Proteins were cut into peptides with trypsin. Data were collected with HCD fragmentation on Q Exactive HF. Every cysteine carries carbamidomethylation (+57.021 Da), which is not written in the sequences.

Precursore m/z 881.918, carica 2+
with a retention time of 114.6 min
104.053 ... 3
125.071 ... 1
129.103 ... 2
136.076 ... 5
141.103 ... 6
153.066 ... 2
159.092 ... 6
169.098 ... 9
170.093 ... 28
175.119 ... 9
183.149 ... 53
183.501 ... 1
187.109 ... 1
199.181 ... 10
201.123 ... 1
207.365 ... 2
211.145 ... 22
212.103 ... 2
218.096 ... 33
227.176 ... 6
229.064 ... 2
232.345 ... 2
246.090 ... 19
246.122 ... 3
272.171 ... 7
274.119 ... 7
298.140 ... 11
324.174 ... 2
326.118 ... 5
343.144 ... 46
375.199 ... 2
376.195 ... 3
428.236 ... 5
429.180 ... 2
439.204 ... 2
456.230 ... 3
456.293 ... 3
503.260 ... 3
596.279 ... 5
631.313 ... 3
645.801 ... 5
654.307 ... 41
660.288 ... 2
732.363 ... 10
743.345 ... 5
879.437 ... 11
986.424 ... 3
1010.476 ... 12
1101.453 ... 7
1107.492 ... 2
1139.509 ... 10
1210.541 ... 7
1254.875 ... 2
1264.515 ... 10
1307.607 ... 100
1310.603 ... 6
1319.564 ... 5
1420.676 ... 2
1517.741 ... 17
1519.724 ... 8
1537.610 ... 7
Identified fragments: -
Best match: unassigned
Neutral mass: 1761.821 Da